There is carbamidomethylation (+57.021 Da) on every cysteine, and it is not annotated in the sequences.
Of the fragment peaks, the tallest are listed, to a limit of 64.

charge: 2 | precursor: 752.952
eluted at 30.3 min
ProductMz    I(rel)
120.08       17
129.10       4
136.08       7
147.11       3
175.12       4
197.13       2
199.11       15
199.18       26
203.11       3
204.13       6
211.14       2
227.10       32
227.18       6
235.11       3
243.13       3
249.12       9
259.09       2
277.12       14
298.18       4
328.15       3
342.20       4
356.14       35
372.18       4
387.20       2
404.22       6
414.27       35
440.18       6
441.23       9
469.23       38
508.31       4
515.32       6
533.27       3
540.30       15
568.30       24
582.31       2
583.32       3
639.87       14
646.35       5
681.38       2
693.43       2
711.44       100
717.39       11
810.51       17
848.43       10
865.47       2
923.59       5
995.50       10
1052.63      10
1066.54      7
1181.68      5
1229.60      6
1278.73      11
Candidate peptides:
1) IIPEELVPVTPLGK | 0.50
2) LIPEELVPVTPLGK | 0.50
The I/L forms fit the peaks equally well.
Neutral mass: 1503.889 Da
Peak assignments for the leading candidate: y1-H2O = 129.10, y1 = 147.11, internal-VP = 197.13, internal-TP = 199.11, a2 = 199.18, y2 = 204.13, internal-IP = 211.14, internal-PE = 227.10, b2 = 227.18, internal-EL = 243.13, internal-EE = 259.09, internal-PVT = 298.18, internal-ELV = 342.20, internal-PEE = 356.14, internal-EEL = 372.18, y4 = 414.27, internal-IPEE = 469.23, internal-PVTPL = 508.31, y5 = 515.32, internal-PEELV = 568.30, b5 = 582.31, y12++ = 639.87, y7-H2O = 693.43, y7 = 711.44, y8 = 810.51, y9 = 923.59, y10 = 1052.63, y11 = 1181.68, y12 = 1278.73

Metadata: Sample details: material: biological traces on historical clothing; extract: SDS-PAGE single band, trypsin digest. Proteins were digested with trypsin. Instrument: Orbitrap Astral.